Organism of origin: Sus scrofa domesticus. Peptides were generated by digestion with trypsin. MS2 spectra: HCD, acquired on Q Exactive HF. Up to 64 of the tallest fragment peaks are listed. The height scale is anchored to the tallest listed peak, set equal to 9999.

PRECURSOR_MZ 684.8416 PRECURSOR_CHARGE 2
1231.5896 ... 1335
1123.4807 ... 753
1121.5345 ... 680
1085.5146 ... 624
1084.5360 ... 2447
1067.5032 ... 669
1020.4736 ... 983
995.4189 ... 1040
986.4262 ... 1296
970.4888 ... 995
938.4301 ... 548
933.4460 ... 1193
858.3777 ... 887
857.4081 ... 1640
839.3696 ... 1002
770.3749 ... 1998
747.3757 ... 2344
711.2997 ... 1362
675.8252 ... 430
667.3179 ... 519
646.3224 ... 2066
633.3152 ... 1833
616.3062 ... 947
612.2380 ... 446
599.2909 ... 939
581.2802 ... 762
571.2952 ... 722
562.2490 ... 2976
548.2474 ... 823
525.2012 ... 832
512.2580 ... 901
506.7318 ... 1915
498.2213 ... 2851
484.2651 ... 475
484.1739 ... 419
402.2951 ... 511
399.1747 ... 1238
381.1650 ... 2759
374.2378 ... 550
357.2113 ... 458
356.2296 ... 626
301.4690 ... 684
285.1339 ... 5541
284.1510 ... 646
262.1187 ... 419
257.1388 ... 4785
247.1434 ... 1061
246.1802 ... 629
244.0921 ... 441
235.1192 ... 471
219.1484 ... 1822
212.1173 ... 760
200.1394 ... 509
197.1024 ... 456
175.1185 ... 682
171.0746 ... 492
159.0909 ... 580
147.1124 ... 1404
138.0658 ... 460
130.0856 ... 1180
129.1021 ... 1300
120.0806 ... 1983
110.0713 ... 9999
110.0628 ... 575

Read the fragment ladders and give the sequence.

For precursor m/z 684.8416 and charge 2+: neutral mass 1367.669 Da.

y series (read from the C-terminus; start 19.018, water plus a proton):
y1 147.1124: +128.0946 = K
y2 246.1802: +99.0678 = V
y3 374.2378: +128.0576 = Q
y? 633.3152: +259.0774 = an unassigned stretch
y? 770.3749: +137.0597 = H
y? 857.4081: +87.0332 = S
y? 970.4888: +113.0807 = L/I
y? 1084.5360: +114.0472 = N
y? 1231.5896: +147.0536 = F
How far from the last y ion to MH+? 137.09 = H

Beginning at a proton (1.007), read the b ions from the N-terminus:
b2 285.1339: +284.1266 = possibly F + H (order not shown)
b3 399.1747: +114.0408 = N
b4 512.2580: +113.0833 = L/I
b5 599.2909: +87.0329 = S
b? 995.4189: +396.1280 = an unassigned stretch
b? 1123.4807: +128.0618 = Q
Final b -> MH+ less water: 227.18 = an unassigned stretch

That gives HFNLSH[259.0774]QVK; these steps do not settle the rest. Each L may be isoleucine.

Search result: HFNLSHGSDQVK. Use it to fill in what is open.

Gap 259.0774 -> GSD (259.080)
Its calculated mass is 1367.658 Da, and the precursor gives 1367.669.

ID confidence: 90%
Peak annotations: 110.07 -> imm(H); 285.13 -> b(2); 257.14 -> a(2); 562.25 -> b(10)++; 498.22 -> b(9)++; 381.17 -> b(3)-H2O; 1084.54 -> y(10); 770.37 -> y(7); 120.08 -> imm(F); 633.32 -> y(6); 857.41 -> y(8); 147.11 -> y(1); 1231.59 -> y(11); 129.10 -> y(1)-H2O; 399.17 -> b(3); 130.09 -> y(1)-NH3; 995.42 -> b(9); 970.49 -> y(9); 616.31 -> y(11)++; 599.29 -> b(5); 512.26 -> b(4); 581.28 -> b(5)-H2O; 1123.48 -> b(10); 571.30 -> a(5); 1067.50 -> y(10)-NH3; 246.18 -> y(2); 356.23 -> y(3)-H2O; 374.24 -> y(3); 484.27 -> a(4); 357.21 -> y(3)-NH3; 244.09 -> int. DQ; 675.83 -> parent-H2O++; 262.12 -> int. FN